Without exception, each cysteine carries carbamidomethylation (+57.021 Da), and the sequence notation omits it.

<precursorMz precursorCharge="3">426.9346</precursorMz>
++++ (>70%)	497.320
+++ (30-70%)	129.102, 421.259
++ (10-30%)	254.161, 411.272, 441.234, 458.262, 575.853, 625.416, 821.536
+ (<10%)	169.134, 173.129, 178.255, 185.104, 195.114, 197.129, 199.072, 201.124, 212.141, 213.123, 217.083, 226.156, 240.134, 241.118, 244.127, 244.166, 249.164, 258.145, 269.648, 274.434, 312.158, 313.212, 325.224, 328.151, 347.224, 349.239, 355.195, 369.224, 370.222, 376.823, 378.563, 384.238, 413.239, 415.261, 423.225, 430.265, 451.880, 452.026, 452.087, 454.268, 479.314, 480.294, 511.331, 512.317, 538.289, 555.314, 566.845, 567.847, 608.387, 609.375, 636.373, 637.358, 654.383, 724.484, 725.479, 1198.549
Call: KESLPVKPRPK (prob. 99%)
Mods: none
Calculated mass: 1277.7820 Da
Precursor error: +0.0 ppm
Cleavages seen: 8 of 10
Taxon: Homo sapiens
Precursor neutral mass: 1277.782 Da
Interpreted peaks:
129.102	y1-H2O
169.134	int(PV-CO)
173.129	int(SL-CO)
197.129	int(PV)
199.072	int(ES-H2O)
201.124	int(SL)
217.083	int(ES)
226.156	y2-H2O
240.134	b2-H2O
241.118	b2-NH3
244.166	y2
249.164	y4²⁺
254.161	int(PR)
258.145	b2
269.648	b5-NH3²⁺
313.212	y5²⁺
325.224	int(PVK)
328.151	b3-NH3
384.238	y10³⁺
411.272	y7²⁺
421.259	p-NH3³⁺
430.265	a4
441.234	b4-NH3
458.262	b4
480.294	y4-NH3
497.320	y4
511.331	y9²⁺
538.289	b5-NH3
555.314	b5
566.845	b10²⁺
575.853	y10²⁺
608.387	y5-NH3
625.416	y5
636.373	b6-H2O
637.358	b6-NH3
654.383	b6
724.484	y6
821.536	y7

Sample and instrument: Species sampled: Homo sapiens. Peptides were produced with trypsin as the protease. Fragmentation | HCD.